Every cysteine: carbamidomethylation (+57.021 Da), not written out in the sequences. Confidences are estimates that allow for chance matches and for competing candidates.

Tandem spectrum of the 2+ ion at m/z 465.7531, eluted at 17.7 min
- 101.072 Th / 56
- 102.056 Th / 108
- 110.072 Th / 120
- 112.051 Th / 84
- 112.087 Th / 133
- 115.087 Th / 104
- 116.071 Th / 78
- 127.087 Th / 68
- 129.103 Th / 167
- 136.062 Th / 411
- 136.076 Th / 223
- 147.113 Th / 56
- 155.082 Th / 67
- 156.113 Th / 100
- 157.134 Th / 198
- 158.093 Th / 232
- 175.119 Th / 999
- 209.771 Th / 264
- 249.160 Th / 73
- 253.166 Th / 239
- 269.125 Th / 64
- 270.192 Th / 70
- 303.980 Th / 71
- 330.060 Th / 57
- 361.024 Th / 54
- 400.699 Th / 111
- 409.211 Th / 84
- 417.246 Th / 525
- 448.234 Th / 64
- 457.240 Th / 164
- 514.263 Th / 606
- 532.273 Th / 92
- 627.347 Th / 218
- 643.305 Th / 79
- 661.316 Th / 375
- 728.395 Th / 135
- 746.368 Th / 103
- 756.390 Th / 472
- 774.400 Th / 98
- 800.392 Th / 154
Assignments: 102.06 E immonium, 112.09 R-17 immonium, 158.09 y1-17, 175.12 y1, 253.17 b2-17, 270.19 b2, 400.70 y6-17^2, 409.21 y6^2, 417.25 y3, 457.24 prec-17^2, 514.26 b4, 532.27 y4, 627.35 b5, 643.31 y5-18, 661.32 y5, 728.40 a6, 756.39 b6, 800.39 y6-17
Interpretation: LREDLER (90%)
Modified residues: none
Chemical formula: C38H67N13O14
Calculated mass: 929.4930 Da
Precursor error: -1.5 ppm
Bond coverage: 6 of 6
Order not shown by the fragments: none

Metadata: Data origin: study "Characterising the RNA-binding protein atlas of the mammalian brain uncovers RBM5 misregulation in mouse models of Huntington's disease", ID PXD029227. Sample species: Mus musculus. Sample details: material: brain hemisphere dissociated cells; genotype: wild type (R6/2 littermate); treatment: UV cross-linked (254 nm); extract: oligo(dT) pull-down of RNA-bound peptides; method: Q Exactive HF, C18 nanoLC, DDA. Cleaved with trypsin. Fragmentation was carried out by HCD.